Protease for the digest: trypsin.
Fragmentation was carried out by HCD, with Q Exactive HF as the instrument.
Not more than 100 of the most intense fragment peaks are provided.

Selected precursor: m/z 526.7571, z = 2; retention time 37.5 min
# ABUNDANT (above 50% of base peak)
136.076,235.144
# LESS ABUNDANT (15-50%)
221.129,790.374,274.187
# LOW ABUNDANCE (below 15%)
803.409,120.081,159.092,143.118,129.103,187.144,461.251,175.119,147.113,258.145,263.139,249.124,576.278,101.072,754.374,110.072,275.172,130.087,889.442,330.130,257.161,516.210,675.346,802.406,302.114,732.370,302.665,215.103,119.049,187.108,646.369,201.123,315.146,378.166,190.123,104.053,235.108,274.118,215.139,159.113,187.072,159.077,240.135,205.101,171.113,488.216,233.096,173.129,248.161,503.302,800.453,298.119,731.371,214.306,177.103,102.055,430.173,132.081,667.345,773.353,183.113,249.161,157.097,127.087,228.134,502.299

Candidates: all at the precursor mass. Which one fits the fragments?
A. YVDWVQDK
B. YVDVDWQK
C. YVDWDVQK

Option B: YVDVDWQK.

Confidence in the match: 0.99
Assignments: 147.113 is y1 | 275.172 is y2 | 461.251 is y3 | 576.278 is y4 | 675.346 is y5 | 790.374 is y6 | 889.442 is y7 | 263.139 is b2 | 378.166 is b3 | 129.103 is y1-H2O | 130.087 is y1-NH3 | 257.161 is y2-H2O | 258.145 is y2-NH3 | 773.353 is y6-NH3 | 235.144 is a2 | 187.108 is int VD-CO | 215.103 is int VD | 274.118 is int DW-CO | 302.114 is int DW | 315.146 is int WQ | 330.130 is int DVD | 430.173 is int DWQ | 516.210 is int DVDW | 101.072 is immonium Q | 136.076 is immonium Y | 159.092 is immonium W